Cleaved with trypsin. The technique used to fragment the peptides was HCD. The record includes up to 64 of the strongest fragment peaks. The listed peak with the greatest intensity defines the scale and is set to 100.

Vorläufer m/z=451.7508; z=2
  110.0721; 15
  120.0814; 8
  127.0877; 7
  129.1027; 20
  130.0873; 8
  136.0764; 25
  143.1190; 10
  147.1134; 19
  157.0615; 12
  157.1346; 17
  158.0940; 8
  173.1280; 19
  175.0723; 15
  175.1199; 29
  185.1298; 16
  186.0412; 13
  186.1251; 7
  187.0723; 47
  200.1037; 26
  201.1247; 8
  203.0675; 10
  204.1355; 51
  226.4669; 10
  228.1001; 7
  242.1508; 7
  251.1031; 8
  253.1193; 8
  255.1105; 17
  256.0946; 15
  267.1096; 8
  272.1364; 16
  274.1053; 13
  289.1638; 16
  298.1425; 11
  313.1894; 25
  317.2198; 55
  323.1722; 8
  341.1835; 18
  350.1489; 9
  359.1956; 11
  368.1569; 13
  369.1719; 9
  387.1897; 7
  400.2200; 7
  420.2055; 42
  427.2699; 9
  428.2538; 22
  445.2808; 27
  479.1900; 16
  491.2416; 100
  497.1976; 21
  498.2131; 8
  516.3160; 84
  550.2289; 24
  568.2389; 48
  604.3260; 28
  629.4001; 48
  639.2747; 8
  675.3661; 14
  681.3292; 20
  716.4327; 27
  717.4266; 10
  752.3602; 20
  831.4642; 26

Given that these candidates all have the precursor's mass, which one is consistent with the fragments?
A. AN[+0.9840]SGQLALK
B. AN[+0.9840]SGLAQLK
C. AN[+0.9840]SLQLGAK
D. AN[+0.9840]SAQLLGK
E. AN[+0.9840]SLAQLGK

It's E: AN[+0.9840]SLAQLGK. Matching b and y ions: 6 for A, 6 for B, 8 for C, 8 for D and 11 for E.

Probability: 99%
What each peak is: 129.1027 = y1-H2O | 130.0873 = y1-NH3 | 147.1134 = y1 | 186.1251 = y2-H2O | 187.0723 = b2 | 204.1355 = y2 | 256.0946 = b3-H2O | 274.1053 = b3 | 313.1894 = int LAQ | 317.2198 = y3 | 359.1956 = a4 | 387.1897 = b4 | 400.2200 = int SLAQ | 427.2699 = y4-H2O | 428.2538 = y4-NH3 | 445.2808 = y4 | 516.3160 = y5 | 629.4001 = y6 | 716.4327 = y7 | 831.4642 = y8